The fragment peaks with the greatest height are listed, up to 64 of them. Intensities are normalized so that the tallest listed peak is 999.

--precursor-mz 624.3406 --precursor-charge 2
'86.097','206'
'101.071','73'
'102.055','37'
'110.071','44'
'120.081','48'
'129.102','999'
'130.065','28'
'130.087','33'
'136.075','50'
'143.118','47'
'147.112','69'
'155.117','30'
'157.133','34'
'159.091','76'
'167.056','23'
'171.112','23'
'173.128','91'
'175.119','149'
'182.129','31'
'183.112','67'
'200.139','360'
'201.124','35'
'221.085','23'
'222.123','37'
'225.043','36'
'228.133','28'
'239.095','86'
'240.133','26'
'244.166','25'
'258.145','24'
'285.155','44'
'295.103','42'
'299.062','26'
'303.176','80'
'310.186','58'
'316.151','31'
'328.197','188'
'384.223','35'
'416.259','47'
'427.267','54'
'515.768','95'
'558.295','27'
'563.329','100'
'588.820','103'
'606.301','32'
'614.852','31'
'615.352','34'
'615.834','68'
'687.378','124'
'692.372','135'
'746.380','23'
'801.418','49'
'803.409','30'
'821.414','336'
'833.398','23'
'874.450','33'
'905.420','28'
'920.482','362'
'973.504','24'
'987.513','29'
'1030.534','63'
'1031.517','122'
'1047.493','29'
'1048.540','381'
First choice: AKQVEEFLQR
Match confidence: very high
Molecular formula: C55H90N16O17
Precursor mass error: -0.3 ppm
Matched intensity: 55%
Protein's organism: Homo sapiens
Measured neutral mass: 1246.667 Da
Order not shown by the fragments: none
Assignments: immonium L/I (86.097); immonium Q (101.071); immonium E (102.055); immonium F (120.081); y1 (175.119); b2-H2O (182.129); b2-NH3 (183.112); b2 (200.139); int QV (228.133); y2 (303.176); b3-H2O (310.186); b3 (328.197); y3 (416.259); b4 (427.267); y8-H2O 2+ (515.768); y4 (563.329); y9 2+ (588.820); y5 (692.372); y6-H2O (803.409); y6 (821.414); y7 (920.482); y8-H2O (1030.534); y8-NH3 (1031.517); y8 (1048.540)

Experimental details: Species listed for the study: Homo sapiens and Mus musculus. The protease used was trypsin. Analysis was carried out on Q Exactive.